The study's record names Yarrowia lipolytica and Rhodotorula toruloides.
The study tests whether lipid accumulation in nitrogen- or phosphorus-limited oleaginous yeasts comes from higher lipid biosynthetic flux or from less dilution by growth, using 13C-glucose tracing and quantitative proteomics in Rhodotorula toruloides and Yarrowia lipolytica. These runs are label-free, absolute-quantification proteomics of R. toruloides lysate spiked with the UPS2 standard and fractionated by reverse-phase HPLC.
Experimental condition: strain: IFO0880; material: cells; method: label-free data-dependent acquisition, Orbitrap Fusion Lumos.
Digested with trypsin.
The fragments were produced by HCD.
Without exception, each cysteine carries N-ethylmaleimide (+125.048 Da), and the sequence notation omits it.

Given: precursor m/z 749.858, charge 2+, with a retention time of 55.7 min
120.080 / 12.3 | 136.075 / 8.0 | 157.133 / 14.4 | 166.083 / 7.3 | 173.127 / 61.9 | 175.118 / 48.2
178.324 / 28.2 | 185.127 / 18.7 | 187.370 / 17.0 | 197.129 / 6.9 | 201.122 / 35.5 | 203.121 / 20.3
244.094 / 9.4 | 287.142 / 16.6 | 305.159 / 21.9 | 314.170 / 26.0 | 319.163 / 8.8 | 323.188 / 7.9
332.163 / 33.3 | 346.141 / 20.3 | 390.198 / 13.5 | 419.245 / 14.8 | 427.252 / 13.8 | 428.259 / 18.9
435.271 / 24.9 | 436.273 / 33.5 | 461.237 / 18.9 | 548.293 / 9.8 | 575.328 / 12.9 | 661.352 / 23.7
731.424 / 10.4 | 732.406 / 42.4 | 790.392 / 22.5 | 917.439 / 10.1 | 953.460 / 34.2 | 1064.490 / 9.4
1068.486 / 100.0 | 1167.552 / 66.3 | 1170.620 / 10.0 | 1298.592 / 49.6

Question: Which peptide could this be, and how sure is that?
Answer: SIMVDYETVAAGDK (prob. 99%)

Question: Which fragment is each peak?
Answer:
ion	m/z
immonium Y	136.075
a2	173.127
b2	201.122
int AGD	244.094
y3	319.163
b3	332.163
int MVD	346.141
y4	390.198
y5	461.237
y7	661.352
y8	790.392
y9	953.460
y10	1068.486
y11	1167.552
y12	1298.592

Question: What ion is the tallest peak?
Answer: What appears at m/z 1068.486 is y10, namely the last 10 residues (DYETVAAGDK), charge 1+.

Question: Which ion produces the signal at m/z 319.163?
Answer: m/z 319.163: y3, the last 3 residues (GDK), charge 1+.

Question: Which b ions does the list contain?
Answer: b2 and b3.

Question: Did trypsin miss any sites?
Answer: No, none.